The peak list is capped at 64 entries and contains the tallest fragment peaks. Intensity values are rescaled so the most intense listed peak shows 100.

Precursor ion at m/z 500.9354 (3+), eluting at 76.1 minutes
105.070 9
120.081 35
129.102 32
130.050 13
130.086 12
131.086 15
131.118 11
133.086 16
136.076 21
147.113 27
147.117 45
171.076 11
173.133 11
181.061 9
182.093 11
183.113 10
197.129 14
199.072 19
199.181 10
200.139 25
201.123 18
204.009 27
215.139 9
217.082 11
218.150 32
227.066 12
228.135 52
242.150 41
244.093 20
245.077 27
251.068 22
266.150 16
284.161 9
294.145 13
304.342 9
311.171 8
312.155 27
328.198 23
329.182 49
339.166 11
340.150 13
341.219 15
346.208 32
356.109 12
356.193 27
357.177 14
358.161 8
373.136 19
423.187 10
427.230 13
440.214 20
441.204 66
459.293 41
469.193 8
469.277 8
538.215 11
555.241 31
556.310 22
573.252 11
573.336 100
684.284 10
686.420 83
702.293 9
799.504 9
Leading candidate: ESLQDEIINLQAK
Chance of being right: 99%
PTMs: none
Elemental formula: C64H109N17O24
Calculated mass: 1499.7831 Da
Share of listed intensity explained: 66%
Bonds covered: 9 of 12
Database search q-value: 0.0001
Annotation: 147.113 -> y1, 218.150 -> y2, 346.208 -> y3, 459.293 -> y4, 573.336 -> y5, 686.420 -> y6, 799.504 -> y7, 217.082 -> b2, 573.252 -> b5, 702.293 -> b6, 129.102 -> y1-H2O, 130.086 -> y1-NH3, 200.139 -> y2-H2O, 201.123 -> y2-NH3, 328.198 -> y3-H2O, 329.182 -> y3-NH3, 556.310 -> y5-NH3, 199.072 -> b2-H2O, 312.155 -> b3-H2O, 440.214 -> b4-H2O, 555.241 -> b5-H2O, 684.284 -> b6-H2O, 227.066 -> int DE-H2O, 228.135 -> int IN, 242.150 -> int LQ, 244.093 -> int QD, 245.077 -> int DE, 340.150 -> int DEI-H2O, 341.219 -> int IIN, 356.193 -> int NLQ, 357.177 -> int LQD, 358.161 -> int DEI, 373.136 -> int QDE, 427.230 -> int NLQA, 469.277 -> int INLQ

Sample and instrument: Peptides were produced with trypsin as the protease. The peptides were measured on Q Exactive.